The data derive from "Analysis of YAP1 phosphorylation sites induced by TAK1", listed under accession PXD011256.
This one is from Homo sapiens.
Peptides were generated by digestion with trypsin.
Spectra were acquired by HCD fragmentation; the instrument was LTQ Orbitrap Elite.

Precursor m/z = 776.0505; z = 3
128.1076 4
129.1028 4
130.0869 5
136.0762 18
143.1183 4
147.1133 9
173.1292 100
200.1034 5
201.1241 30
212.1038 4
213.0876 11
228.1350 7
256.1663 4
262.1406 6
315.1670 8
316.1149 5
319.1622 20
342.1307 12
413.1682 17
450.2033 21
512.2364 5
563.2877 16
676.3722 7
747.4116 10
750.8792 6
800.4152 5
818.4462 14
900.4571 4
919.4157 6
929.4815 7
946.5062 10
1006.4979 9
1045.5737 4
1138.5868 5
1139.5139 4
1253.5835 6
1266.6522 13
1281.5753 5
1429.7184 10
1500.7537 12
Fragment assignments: no ion series assigned
Peptide: unidentified